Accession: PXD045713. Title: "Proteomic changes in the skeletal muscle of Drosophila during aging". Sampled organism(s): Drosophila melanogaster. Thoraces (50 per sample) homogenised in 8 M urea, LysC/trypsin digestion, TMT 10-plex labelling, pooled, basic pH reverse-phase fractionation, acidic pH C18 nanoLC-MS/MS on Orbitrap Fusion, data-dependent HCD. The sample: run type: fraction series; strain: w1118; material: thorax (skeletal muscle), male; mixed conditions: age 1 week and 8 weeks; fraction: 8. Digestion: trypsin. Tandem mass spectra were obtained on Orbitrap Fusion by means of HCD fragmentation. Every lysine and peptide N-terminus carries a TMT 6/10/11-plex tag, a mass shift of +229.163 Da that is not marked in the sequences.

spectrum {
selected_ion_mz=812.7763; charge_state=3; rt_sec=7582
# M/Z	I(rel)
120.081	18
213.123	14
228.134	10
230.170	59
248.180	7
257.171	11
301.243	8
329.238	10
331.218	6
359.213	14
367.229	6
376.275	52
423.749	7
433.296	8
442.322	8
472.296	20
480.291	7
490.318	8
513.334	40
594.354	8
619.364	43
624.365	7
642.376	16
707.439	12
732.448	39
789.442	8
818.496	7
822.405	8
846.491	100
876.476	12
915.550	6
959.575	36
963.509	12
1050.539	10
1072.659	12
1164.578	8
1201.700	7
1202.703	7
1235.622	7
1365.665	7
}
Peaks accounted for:
mz,ion
376.275,y1
513.334,y2
257.171,y2^2
642.376,y3
789.442,y4
876.476,y5
963.509,y6
1050.539,y7
1164.578,y8
1235.622,y9
359.213,b1
472.296,b2
619.364,b3
732.448,b4
846.491,b5
959.575,b6
1072.659,b7
1201.700,b8
624.365,y3-18
331.218,a1
818.496,a5
228.134,int(LN)
120.081,F immonium
230.170,intact tag
1202.703,b8 iso1
Candidates, best first: {"EIFLNILEANSSSFEHK": "near certain"}
Mass error: -1.3 ppm
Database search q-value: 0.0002
From protein: LD29171p (Sec71, Q9VJW1)
Location: 422-438
Protein's organism: Drosophila melanogaster
Neutral mass: 2435.307 Da